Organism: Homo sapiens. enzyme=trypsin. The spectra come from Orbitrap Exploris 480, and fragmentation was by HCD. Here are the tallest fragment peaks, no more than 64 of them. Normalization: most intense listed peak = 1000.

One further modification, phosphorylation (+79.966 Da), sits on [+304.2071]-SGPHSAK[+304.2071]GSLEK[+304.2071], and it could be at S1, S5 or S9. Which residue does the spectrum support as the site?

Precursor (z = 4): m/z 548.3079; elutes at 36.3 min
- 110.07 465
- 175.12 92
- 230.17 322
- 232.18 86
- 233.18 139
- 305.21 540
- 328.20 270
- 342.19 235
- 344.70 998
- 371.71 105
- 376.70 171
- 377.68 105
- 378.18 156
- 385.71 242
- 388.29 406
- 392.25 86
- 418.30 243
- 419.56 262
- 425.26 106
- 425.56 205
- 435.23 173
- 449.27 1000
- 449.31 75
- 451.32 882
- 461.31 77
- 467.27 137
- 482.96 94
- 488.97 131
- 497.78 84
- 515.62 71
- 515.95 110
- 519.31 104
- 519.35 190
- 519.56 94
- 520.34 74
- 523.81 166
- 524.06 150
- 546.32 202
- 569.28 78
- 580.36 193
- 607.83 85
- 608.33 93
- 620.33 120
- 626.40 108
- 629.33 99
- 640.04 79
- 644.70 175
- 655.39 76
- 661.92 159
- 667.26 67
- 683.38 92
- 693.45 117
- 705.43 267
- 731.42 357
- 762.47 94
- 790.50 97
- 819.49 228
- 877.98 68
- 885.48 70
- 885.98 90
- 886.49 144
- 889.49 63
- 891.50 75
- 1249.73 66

S9 is the modified position, so the peptide reads [+304.2071]-SGPHSAK[+304.2071]GS[+79.9663]LEK[+304.2071]. It is S9, and not S5, that fits b5++ at 385.71 and b7+++ at 425.26. Supporting ion data: b4++ at 342.19, b5++ at 385.71 and b2 at 449.27. Fit: S9, not S1.

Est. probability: 0.99
Labelled peaks: 451.32 y1; 580.36 y2; 693.45 y3; 392.25 b1; 449.27 b2; 546.32 b3; 683.38 b4; 342.19 b4++; 385.71 b5++; 425.26 b7+++; 762.47 y4-H3PO4; 819.49 y5-H3PO4; 626.40 y6-H3PO4++; 661.92 y7-H3PO4++; 705.43 y8-H3PO4++; 376.70 b5-H2O++; 655.39 a4; 523.81 p-H3PO4++++; 110.07 imm(H); 305.21 cleaved tag; 524.06 p-H3PO4++++ isotope